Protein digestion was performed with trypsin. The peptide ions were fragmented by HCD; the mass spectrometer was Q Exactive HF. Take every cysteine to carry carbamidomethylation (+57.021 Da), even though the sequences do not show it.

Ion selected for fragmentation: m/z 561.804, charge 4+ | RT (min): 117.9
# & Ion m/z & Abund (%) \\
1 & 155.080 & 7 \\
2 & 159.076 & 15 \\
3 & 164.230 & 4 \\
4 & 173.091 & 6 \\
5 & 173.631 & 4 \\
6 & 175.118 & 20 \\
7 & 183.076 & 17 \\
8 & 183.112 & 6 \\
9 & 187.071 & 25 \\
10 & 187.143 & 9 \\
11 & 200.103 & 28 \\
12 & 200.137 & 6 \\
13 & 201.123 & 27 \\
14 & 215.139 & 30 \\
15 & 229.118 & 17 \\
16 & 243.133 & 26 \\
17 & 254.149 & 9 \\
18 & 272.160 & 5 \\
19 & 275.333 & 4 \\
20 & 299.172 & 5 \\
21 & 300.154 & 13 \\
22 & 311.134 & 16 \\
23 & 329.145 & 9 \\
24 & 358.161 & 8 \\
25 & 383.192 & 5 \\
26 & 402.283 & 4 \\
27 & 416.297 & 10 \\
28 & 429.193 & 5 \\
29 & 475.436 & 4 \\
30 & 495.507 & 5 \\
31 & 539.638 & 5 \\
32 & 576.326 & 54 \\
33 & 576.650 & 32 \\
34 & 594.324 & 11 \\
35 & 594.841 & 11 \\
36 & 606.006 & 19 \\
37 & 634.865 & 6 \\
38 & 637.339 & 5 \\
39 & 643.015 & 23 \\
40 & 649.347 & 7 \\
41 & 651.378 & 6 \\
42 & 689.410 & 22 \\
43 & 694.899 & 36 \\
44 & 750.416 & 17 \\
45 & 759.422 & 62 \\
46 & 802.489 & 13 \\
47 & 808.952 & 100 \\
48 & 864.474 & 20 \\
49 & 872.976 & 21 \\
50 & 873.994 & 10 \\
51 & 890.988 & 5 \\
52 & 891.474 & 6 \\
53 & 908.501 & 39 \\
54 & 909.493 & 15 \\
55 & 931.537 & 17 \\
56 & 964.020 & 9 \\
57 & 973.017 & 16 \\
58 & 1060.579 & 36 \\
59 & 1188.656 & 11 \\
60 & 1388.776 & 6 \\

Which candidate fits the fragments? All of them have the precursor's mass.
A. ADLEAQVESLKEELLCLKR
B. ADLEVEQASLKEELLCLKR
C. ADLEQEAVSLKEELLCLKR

Answer A: ADLEAQVESLKEELLCLKR. Per candidate, the matched b and y ions number 21 for A, 18 for B and 18 for C.

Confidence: 99%
Ions assigned:
808.952,y13(2+)
759.422,y12(2+)
576.326,y4
908.501,y15(2+)
694.899,y11(2+)
1060.579,y8
215.139,internal LE-CO
200.103,internal AQ
201.123,internal SL
243.133,internal LE
187.071,b2
689.410,y5
872.976,y14(2+)
864.474,y14-NH3(2+)
175.118,y1
606.006,y15(3+)
750.416,y12-H2O(2+)
229.118,internal DL
931.537,y7
973.017,y16(2+)
311.134,internal EAQ-H2O
159.076,a2
300.154,b3
802.489,y6
594.841,y9(2+)
416.297,y3
329.145,internal EAQ
964.020,y16-H2O(2+)
358.161,internal DLE
651.378,y10(2+)
1388.776,y11
183.112,internal SL-H2O
200.137,y3-NH3(2+)
272.160,a3
429.193,b4
299.172,internal AQV
539.638,y13(3+)